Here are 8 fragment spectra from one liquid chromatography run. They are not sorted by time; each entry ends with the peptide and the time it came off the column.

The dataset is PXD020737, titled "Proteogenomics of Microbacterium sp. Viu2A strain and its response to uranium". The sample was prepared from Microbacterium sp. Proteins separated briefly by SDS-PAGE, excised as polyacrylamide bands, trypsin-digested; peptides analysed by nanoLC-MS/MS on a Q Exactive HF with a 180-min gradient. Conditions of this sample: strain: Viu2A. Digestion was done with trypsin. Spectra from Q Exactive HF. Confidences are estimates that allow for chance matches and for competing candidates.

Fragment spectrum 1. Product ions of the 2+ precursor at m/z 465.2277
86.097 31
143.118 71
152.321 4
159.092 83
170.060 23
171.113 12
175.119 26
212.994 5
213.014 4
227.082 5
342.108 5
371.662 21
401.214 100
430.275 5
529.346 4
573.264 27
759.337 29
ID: GIWGDPER - confident, 99%
Assignments: 175.119 y1, 401.214 y3, 573.264 y5, 759.337 y6, 171.113 b2, 371.662 y6-NH3^2, 143.118 a2, 86.097 imm. L/I, 159.092 imm. W
Recorded at 51.1 min

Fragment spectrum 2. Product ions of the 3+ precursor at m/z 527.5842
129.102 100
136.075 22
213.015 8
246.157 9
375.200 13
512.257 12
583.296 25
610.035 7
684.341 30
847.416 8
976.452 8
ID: LKM(+15.99)DTEYTAHEAR - confident, 98%
Assignments: 246.157 y2, 375.200 y3, 512.257 y4, 583.296 y5, 684.341 y6, 847.416 y7, 976.452 y8, 136.075 imm. Y
Recorded at 15.1 min

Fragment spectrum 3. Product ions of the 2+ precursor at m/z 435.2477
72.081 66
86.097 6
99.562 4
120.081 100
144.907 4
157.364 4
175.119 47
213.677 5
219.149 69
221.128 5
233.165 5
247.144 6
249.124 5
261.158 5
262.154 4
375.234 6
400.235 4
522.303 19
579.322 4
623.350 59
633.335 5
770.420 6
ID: VFTFLSR - confident, 99%
Assignments: 175.119 y1, 262.154 y2, 375.234 y3, 522.303 y4, 623.350 y5, 770.420 y6, 247.144 b2, 219.149 a2, 221.128 internal FT-CO, 233.165 internal FL-CO, 249.124 internal FT, 261.158 internal FL, 72.081 imm. V, 86.097 imm. L/I, 120.081 imm. F
Recorded at 75.4 min

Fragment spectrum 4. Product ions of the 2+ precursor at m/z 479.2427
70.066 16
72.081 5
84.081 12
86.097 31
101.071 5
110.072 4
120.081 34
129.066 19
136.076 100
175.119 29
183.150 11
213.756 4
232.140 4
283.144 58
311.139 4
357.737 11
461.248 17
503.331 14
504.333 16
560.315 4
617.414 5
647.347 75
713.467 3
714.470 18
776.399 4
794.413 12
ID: YFSVTNAR - confident, 99%
Assignments: 175.119 y1, 461.248 y4, 560.315 y5, 647.347 y6, 794.413 y7, 311.139 b2, 776.399 y7-H2O, 283.144 a2, 72.081 imm. V, 120.081 imm. F, 136.076 imm. Y
Recorded at 41.0 min

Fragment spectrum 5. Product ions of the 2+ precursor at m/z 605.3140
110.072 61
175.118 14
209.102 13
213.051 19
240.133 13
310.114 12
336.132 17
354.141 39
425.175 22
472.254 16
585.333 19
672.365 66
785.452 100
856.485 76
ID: DTHALSLPAER - confident, 99%
Assignments: 175.118 y1, 472.254 y4, 585.333 y5, 672.365 y6, 785.452 y7, 856.485 y8, 354.141 b3, 425.175 b4, 336.132 b3-H2O, 209.102 internal HA, 110.072 imm. H
Recorded at 43.2 min

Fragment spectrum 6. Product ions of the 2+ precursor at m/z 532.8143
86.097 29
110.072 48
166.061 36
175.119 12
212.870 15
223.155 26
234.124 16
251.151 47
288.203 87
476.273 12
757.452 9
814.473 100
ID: IHGGLLADLR - confident, 99%
Assignments: 175.119 y1, 288.203 y2, 757.452 y7, 814.473 y8, 476.273 y9^2, 251.151 b2, 223.155 a2, 86.097 imm. L/I, 110.072 imm. H
Recorded at 62.9 min

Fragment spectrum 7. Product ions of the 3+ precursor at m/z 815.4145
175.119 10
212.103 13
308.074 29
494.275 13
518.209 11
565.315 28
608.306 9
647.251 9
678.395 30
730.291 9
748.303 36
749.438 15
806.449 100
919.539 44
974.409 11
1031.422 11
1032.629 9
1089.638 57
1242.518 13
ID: M(+15.99)C(+57.02)PIETPEGPNIGLIGALATFAR - confident, 99%
Assignments: 175.119 y1, 494.275 y4, 565.315 y5, 678.395 y6, 749.438 y7, 806.449 y8, 919.539 y9, 1032.629 y10, 1089.638 y11, 308.074 b2, 518.209 b4, 647.251 b5, 748.303 b6, 974.409 b8, 1031.422 b9, 1242.518 b11, 730.291 b6-H2O, 212.103 internal PN, 608.306 internal PEGPNI
Recorded at 131.5 min

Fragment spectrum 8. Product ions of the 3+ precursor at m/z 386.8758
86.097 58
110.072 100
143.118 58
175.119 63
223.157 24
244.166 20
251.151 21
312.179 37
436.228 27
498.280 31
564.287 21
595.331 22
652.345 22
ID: HLQGAGPSVHR - confident, 99%
Assignments: 175.119 y1, 312.179 y2, 498.280 y4, 595.331 y5, 652.345 y6, 251.151 b2, 436.228 b4, 564.287 b6, 223.157 a2, 86.097 imm. L/I, 110.072 imm. H
Recorded at 12.7 min